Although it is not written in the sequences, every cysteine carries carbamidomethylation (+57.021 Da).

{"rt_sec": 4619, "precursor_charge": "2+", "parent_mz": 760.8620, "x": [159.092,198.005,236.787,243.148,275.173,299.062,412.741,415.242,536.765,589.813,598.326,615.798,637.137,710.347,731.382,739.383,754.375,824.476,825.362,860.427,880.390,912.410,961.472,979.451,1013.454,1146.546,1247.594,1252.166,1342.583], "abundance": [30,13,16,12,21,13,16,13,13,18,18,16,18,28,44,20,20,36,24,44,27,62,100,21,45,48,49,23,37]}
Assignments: 159.092 W immonium; 275.173 y3; 536.765 y10-NH3²⁺; 615.798 y12-NH3²⁺; 731.382 y7; 860.427 y8; 961.472 y9; 1146.546 y11; 1247.594 y12
Peptide matches:
  WSTGQTEAAWQGAK (90%)
PTMs: none | Elemental formula: C67H97N19O22 | Calculated mass: 1519.7056 Da | Error: +2.6 ppm | Explained intensity: 43%
Looks chimeric with: VAQIRQQIEEATSDYDREK, charge 3, m/z 760.38; its peaks: 710.347 y5; 824.476 b7; 912.410 y7; 1013.454 y8

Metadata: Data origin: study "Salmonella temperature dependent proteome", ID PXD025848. The sample originates from Salmonella enterica subsp. enterica serovar Typhimurium str. 14028S. Late-log cells lysed in 9.3 M urea; DTT reduction, iodoacetamide alkylation, LysC/trypsin digestion; nano-LC on PepMap C18 (50 cm, 180 min gradient) with Q Exactive Plus, data-dependent MS/MS, label-free quantification. Sample details: strain: 14028s (NCTC 12023); genotype: wild type; material: whole cell lysate; treatment: growth temperature 20 °C; medium: LB medium. Digestion enzyme: trypsin.